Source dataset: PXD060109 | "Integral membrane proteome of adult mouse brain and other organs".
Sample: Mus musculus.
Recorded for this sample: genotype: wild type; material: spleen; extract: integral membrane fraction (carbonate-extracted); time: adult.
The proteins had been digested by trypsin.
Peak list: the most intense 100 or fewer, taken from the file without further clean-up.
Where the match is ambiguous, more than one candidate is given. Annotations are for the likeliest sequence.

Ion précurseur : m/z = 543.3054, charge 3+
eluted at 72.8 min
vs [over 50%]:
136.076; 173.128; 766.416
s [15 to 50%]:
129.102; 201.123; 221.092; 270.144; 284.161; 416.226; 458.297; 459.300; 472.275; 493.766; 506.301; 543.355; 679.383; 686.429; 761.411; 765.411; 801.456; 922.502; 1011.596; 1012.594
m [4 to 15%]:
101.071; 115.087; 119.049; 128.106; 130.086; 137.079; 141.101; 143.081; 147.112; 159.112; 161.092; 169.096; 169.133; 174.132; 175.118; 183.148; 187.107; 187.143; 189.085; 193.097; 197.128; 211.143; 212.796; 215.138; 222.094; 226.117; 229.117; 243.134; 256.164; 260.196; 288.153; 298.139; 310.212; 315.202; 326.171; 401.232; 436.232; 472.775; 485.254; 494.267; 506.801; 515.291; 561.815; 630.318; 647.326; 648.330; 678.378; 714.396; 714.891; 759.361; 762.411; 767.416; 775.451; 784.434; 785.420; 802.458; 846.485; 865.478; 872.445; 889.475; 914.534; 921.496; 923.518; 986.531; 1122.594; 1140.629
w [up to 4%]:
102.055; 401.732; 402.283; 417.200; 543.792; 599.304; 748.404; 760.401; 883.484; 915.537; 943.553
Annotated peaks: 102.055 (imm(E)); 129.102 (y1-H2O+); 130.086 (y1-NH3+); 147.112 (y1+); 173.128 (a2+); 174.132 (a2+ isotope); 201.123 (b2+); 270.144 (int. VTS-H2O); 284.161 (b3-H2O+); 288.153 (int. VTS); 326.171 (int. VEP); 401.232 (y7++); 401.732 (y7++ isotope); 402.283 (y3+); 417.200 (int. TSVE); 506.301 (y9++); 506.801 (y9++ isotope); 561.815 (y10-H2O++); 599.304 (b6-H2O+); 686.429 (y6+); 714.396 (y13++); 714.891 (y13++ isotope); 784.434 (y7-NH3+); 801.456 (y7+); 802.458 (y7+ isotope); 914.534 (y8+); 915.537 (y8+ isotope); 1011.596 (y9+); 1012.594 (y9+ isotope); 1140.629 (y10+)
Best match: TVTSVEPLN[Deamidated]GNLVRK
Probability: 0.98
Lower-ranked matches: none
PTMs: deamidation on N9
Theoretical neutral mass: 1626.8941 Da
Precursor mass error: +0.2 ppm
Protein match: Lymphocyte antigen 6D (Ly6d, P35459)
Order not fixed by the main ion series: T1-V2, T3-V5, G10-L12, V13-R14